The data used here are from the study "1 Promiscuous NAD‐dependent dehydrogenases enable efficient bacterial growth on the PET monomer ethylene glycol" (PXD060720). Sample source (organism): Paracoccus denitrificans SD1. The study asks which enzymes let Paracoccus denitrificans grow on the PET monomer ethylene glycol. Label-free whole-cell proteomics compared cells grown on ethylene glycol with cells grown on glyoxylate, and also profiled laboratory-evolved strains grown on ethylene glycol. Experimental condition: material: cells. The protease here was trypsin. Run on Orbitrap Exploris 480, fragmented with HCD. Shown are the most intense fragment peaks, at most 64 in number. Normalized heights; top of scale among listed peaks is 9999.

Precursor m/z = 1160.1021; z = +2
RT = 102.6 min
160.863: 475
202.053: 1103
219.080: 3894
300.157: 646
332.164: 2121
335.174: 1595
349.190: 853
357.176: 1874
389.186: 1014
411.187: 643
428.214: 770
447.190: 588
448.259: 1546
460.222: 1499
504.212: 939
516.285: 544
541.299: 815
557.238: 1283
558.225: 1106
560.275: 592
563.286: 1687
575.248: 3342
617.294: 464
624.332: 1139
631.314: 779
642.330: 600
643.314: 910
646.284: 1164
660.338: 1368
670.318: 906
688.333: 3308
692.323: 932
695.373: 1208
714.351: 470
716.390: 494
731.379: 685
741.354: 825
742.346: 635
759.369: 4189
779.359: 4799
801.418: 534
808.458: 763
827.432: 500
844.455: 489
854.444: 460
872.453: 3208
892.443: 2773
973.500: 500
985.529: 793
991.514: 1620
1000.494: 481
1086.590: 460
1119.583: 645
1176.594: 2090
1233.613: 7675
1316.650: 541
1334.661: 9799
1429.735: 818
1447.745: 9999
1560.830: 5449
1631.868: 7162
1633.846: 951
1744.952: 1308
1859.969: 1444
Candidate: AM[Oxidation]LQDIAILTGGQVISEDLGMK
How sure: 99%
Also possible: none found
Monoisotopic mass: 2318.1862 Da
Mass error: +1.5 ppm
Share of listed intensity explained: 88%
Backbone bonds with an ion: 17 of 21
Source protein: Chaperonin GroEL (groEL1, A1B877)
Residues: 287-308
Protein's organism: Paracoccus denitrificans
Measured neutral mass: 2318.190 Da
Marked peaks: 219.080 b2; 300.157 int DIA; 332.164 b3; 335.174 y3; 357.176 int LQD; 389.186 int M[Oxidation]LQ; 428.214 int QDIA; 448.259 y4; 460.222 b4; 504.212 int M[Oxidation]LQD; 557.238 b5-H2O; 558.225 b5-NH3; 563.286 y5; 575.248 b5; 624.332 b6-CH4SO; 660.338 a6; 670.318 b6-H2O; 688.333 b6; 692.323 y6; 695.373 b7-CH4SO; 731.379 a7; 741.354 b7-H2O; 742.346 b7-NH3; 759.369 b7; 779.359 y7; 808.458 b8-CH4SO; 844.455 a8; 854.444 b8-H2O; 872.453 b8; 892.443 y8; 973.500 y9-H2O; 985.529 b9; 991.514 y9; 1086.590 b10; 1176.594 y11; 1233.613 y12; 1316.650 y13-H2O; 1334.661 y13; 1429.735 y14-H2O; 1447.745 y14; 1560.830 y15; 1631.868 y16; 1744.952 y17; 1859.969 y18